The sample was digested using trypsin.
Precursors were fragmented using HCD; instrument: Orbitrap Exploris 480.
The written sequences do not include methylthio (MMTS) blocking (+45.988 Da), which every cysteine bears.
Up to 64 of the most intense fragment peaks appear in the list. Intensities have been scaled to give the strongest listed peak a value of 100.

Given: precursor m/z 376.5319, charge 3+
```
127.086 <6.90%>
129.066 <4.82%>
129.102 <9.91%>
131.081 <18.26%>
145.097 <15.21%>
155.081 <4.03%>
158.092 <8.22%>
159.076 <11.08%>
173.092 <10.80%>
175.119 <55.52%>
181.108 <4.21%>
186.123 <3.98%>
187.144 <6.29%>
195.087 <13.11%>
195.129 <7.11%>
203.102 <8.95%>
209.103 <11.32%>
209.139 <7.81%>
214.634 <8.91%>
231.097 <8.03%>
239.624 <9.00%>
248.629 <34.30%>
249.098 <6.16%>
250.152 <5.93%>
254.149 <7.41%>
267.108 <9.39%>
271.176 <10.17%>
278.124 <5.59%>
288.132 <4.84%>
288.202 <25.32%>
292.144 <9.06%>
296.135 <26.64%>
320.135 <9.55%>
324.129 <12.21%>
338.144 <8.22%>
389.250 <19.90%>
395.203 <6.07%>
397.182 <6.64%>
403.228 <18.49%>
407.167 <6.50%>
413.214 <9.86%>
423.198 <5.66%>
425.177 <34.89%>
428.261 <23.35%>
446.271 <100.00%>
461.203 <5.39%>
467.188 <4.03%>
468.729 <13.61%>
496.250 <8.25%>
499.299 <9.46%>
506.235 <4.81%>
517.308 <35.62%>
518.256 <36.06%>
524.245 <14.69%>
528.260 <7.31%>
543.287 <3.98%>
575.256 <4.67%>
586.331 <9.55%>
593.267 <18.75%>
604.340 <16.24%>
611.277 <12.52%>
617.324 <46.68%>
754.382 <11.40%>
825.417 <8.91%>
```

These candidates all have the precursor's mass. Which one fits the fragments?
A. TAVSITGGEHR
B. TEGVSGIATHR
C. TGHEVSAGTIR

Option C. Matched b and y ions by option: 2 for A, 2 for B and 12 for C.

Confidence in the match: 99%
Peak annotations:
175.119  y1
288.202  y2
389.250  y3
195.129  y3(2+)
446.271  y4
517.308  y5
604.340  y6
159.076  b2
296.135  b3
425.177  b4
524.245  b5
611.277  b6
158.092  y1-17
271.176  y2-17
186.123  y3-18(2+)
428.261  y4-18
214.634  y4-18(2+)
499.299  y5-18
250.152  y5-18(2+)
586.331  y6-18
278.124  b3-18
407.167  b4-18
506.235  b5-18
593.267  b6-18
131.081  a2
397.182  a4
496.250  a5
129.066  internal AG
195.087  internal GH
249.098  internal HE-18
267.108  internal HE
324.129  internal GHE
423.198  internal GHEV
Likely interfering peptide: ATEAHVDVER (3+, m/z 376.19): b2 173.092, y3 403.228, y4 518.256, y5 617.324, y6 754.382, y7 825.417